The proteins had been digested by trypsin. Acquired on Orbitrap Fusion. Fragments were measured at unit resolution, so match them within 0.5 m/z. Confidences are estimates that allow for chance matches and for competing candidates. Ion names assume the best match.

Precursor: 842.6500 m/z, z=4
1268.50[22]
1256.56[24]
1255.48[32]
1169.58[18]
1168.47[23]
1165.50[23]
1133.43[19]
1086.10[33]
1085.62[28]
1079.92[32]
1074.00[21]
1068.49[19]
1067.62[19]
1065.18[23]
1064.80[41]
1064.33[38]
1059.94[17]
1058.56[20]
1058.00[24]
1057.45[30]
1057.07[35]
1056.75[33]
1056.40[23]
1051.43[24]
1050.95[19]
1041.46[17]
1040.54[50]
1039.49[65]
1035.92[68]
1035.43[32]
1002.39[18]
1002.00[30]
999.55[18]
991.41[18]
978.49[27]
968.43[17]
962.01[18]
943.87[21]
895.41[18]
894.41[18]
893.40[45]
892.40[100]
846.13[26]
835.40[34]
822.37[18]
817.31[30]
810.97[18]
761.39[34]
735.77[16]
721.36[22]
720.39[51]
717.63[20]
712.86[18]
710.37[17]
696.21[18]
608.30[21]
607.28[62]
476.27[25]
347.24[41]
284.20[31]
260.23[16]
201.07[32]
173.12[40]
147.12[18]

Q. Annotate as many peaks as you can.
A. 147.12 -> y1; 260.23 -> y2; 347.24 -> y3; 476.27 -> y4; 607.28 -> y5; 720.39 -> y6; 835.40 -> y7; 892.40 -> y8; 1039.49 -> y9; 1168.47 -> y10; 1255.48 -> y11; 1051.43 -> y17++; 1085.62 -> y28+++; 201.07 -> b2; 822.37 -> b15++; 895.41 -> b16++; 1057.07 -> b18++; 1165.50 -> b20++; 173.12 -> a2; 608.30 -> y5 13C; 721.36 -> y6 13C; 893.40 -> y8 13C; 1169.58 -> y10 13C; 1256.56 -> y11 13C

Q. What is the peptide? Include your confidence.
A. LSTAIARPETQVHTHM[Oxidation]C[Carbamidomethyl]YSEFGDIMESIK - 0.99

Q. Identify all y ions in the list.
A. y1, y2, y3, y4, y5, y6, y7, y8, y9, y10, y11, y17 and y28.

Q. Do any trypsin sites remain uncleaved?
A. Missed cleavages: none.